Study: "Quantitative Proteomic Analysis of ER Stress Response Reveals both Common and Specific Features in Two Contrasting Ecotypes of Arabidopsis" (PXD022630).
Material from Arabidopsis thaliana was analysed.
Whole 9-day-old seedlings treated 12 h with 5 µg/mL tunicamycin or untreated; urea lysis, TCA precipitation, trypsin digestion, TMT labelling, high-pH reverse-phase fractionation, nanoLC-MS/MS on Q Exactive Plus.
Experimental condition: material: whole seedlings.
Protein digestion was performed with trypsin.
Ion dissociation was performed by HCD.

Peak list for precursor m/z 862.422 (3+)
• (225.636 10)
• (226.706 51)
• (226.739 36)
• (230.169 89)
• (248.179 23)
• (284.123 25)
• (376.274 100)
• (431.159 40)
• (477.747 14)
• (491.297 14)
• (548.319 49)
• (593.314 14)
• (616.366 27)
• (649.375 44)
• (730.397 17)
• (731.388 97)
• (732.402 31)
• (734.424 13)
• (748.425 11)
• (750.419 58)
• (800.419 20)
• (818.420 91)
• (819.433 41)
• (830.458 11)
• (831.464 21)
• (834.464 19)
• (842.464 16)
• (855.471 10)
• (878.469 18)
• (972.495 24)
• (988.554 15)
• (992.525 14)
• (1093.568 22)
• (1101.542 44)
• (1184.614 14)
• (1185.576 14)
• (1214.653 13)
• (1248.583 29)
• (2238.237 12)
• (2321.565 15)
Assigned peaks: 376.274 -> y1, 491.297 -> y2, 548.319 -> y3, 649.375 -> y4, 750.419 -> y5, 878.469 -> y6, 992.525 -> y7, 1093.568 -> y8, 616.366 -> b3, 731.388 -> b4, 818.420 -> b5, 972.495 -> b7, 1101.542 -> b8, 1248.583 -> b9, 732.402 -> y5-H2O, 800.419 -> b5-H2O, 284.123 -> internal PGE, 431.159 -> internal PGEM[Oxidation], 230.169 -> cleaved tag, 819.433 -> b5 M+1
Potential peptides:
1) [TMT6plex]-TWVDSPGEM[Oxidation]IMTNQTTGDK[TMT6plex] (confidence 0.90)
2) [TMT6plex]-TWVDSPGEMIM[Oxidation]TNQTTGDK[TMT6plex] (confidence 0.05)
Formula: C104[13C]8H179N25[15N]2O38S2
Calculated mass: 2584.2555 Da
Cleavages seen: 14 of 18
Source protein: Oxysterol-binding protein-related protein 3B (ORP3B, Q9SR33)
Order not fixed by the main ion series: T1-V3, P6-G7, I10-M11